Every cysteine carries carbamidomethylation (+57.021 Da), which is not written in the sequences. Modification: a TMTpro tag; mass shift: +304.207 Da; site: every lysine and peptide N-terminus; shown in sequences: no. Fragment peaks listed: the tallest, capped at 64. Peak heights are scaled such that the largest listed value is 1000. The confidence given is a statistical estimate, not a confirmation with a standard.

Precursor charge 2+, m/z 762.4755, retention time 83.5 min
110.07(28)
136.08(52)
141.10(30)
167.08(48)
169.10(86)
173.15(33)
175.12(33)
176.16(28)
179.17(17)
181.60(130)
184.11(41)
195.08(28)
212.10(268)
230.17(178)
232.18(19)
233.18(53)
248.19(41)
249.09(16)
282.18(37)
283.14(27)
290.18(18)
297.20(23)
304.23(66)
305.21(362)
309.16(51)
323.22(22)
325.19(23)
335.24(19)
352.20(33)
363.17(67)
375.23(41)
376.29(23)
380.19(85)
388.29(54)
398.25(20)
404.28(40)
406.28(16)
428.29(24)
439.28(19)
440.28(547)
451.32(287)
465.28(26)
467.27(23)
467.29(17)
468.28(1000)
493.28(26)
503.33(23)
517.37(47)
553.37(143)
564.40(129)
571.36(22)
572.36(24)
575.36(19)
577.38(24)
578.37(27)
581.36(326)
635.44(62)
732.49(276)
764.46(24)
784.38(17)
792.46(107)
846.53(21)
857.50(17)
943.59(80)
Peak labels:
mz,ion
451.32,y1 +K
564.40,y2 +L
635.44,y3 +A
732.49,y4 +P
846.53,y5 +N
943.59,y6 +P
468.28,b1 +Y
581.36,b2 +L
792.46,b4 +PN
440.28,a1
553.37,a2
764.46,a4
141.10,PA-CO internal
169.10,PA internal
184.11,PN-CO internal
212.10,PN internal
282.18,PAL internal
283.14,NPA internal
309.16,PNP internal
325.19,LPN internal
380.19,PNPA internal
493.28,PNPAL internal
136.08,immonium Y
305.21,whole tag
Call: YLPNPALK (0.99)
Formula: C60[13C]14H120N12[15N]4O17 | Bond coverage: 7 of 7 | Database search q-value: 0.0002 | Protein: Cytochrome P450 1A2 (Cyp1a2, P00186) | Location: 243-250 | Observed mass: 1522.936 Da | Order taken from the database: none

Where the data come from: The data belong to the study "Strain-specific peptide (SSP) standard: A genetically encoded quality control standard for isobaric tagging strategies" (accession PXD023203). Species: Mus musculus. Recorded for this sample: material: liver; mixed channels: liver from 8 mouse strains (129S1/SvImJ, A/J, C57BL/6J, CAST/EiJ, NOD/ShiLtJ, NZO/HlLtJ, PWK/PhJ, WSB/EiJ). The digest was prepared with trypsin. Acquisition: HCD on Orbitrap Eclipse.